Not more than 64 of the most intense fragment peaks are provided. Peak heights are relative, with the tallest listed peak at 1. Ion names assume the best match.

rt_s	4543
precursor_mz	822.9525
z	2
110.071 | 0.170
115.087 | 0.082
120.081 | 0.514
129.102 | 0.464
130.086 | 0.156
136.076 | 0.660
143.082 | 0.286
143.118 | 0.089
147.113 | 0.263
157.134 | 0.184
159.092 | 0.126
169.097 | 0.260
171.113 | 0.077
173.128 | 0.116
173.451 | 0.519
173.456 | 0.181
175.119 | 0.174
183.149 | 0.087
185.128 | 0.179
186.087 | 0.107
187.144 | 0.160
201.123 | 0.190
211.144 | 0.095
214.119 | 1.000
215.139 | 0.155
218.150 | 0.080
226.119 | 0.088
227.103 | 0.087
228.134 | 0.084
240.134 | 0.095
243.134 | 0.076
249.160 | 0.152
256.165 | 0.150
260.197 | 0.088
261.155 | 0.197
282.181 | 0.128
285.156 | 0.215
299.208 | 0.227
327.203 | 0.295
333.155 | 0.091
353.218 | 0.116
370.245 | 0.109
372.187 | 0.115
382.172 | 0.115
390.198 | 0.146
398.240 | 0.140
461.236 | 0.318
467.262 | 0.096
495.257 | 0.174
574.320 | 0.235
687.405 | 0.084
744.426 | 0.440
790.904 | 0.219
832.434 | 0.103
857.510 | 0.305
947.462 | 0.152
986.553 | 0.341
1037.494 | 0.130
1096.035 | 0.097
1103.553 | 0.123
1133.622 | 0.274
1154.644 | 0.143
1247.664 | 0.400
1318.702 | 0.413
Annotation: 115.087 is a2+, 120.081 is immonium F, 129.102 is y1-H2O+, 130.086 is y1-NH3+, 143.082 is b2+, 143.118 is internal-LG-CO, 147.113 is y1+, 157.134 is internal-AL-CO, 171.113 is internal-LG, 185.128 is internal-AL, 186.087 is internal-AN, 214.119 is b3+, 215.139 is internal-EL-CO, 243.134 is internal-EL, 256.165 is internal-AAL, 261.155 is y2+, 299.208 is a4+, 327.203 is b4+, 333.155 is internal-ANF, 370.245 is a5+, 372.187 is y3-H2O+, 390.198 is y3+, 398.240 is b5+, 461.236 is y4+, 495.257 is b6-NH3+, 574.320 is y5+, 687.405 is y6+, 744.426 is y7+, 857.510 is y8+, 986.553 is y9+, 1133.622 is y10+, 1247.664 is y11+, 1318.702 is y12+
Potential peptides:
* AAALANFELGLLAENK (very strong, 99%)
PTMs: none; Monoisotopic mass: 1643.8883 Da; Mass error: +1.3 ppm; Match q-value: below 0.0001; From protein: Aspartate ammonia-lyase (aspA2, A0AA86E0R0); Location: 55-70; Stretches of unproven order: none

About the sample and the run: The study's record names Sulfurospirillum multivorans and Sulfurospirillum cavolei NBRC 109482. Cells lysed by bead mill; crude extract run briefly into SDS gel, band excised, reduced, alkylated, trypsin digested, ZipTip desalted; nano-LC C18 90 min gradient, Orbitrap Fusion DDA with HCD. Digested with trypsin. Acquisition: HCD on Orbitrap Fusion.